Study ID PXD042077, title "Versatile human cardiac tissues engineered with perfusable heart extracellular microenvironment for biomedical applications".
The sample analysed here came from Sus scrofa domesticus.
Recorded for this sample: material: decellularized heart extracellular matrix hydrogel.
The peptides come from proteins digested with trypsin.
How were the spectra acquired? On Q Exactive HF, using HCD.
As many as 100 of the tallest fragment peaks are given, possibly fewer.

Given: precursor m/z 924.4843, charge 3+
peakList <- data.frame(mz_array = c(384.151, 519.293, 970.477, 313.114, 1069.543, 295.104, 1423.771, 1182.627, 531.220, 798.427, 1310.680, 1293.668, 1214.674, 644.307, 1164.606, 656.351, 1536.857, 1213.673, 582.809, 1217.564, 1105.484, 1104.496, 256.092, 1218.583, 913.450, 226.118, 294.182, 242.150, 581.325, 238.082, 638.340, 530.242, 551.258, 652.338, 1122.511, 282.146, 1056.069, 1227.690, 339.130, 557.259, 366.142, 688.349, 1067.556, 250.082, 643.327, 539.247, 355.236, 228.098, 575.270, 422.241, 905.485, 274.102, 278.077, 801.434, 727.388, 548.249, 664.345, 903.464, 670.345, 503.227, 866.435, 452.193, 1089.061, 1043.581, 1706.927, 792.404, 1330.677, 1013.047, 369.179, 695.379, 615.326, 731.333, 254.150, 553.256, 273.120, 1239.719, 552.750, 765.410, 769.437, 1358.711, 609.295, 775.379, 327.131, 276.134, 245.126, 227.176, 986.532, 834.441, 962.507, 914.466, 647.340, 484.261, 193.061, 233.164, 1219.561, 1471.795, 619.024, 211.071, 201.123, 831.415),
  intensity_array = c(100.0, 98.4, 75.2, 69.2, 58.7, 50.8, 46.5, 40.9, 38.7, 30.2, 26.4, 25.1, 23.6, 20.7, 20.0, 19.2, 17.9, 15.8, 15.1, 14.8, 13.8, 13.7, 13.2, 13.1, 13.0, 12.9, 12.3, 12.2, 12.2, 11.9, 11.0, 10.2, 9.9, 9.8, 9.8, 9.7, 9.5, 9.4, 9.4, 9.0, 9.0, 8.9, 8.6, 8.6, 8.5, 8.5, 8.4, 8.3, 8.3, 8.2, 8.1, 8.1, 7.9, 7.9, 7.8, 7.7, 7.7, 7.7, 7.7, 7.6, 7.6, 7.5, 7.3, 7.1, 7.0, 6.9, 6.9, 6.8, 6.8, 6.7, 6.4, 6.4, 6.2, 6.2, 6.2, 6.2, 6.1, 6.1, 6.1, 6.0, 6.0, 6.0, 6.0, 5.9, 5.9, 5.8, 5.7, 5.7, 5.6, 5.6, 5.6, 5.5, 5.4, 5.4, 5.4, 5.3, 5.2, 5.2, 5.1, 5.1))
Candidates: unidentified
Observed mass: 2770.431 Da